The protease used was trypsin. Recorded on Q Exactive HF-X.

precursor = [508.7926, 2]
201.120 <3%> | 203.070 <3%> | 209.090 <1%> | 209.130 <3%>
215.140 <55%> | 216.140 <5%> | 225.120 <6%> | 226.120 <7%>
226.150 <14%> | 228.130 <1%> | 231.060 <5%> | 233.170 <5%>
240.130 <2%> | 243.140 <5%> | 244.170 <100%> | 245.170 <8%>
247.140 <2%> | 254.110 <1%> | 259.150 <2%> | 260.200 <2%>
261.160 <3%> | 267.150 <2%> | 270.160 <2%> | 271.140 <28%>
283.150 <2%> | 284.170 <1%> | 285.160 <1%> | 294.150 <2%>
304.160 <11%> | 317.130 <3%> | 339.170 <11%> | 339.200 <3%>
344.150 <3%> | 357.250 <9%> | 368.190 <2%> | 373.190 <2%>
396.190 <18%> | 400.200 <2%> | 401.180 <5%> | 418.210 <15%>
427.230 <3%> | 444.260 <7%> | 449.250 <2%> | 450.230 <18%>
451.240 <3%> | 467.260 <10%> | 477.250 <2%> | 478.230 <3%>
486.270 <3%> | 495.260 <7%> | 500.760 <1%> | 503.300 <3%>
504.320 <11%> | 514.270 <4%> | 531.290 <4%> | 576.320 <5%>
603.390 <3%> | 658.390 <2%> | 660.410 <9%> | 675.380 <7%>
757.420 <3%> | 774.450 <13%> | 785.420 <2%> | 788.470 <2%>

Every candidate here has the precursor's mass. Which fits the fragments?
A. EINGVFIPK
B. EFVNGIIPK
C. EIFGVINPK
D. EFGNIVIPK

Answer: A
b and y ions matched to peaks: 6 for A, 2 for B, 2 for C and 2 for D.

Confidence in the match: confident, 99%
Identified fragments:
244.170 y2
215.140 a2
271.140 int(NGV)
396.190 b4-H2O
418.210 int(NGVF)
774.450 y7
504.320 y4
339.170 b3-H2O
660.410 y6
357.250 y3
495.260 b5-H2O
225.120 b2-H2O
603.390 y5
757.420 y7-NH3
261.160 int(FI)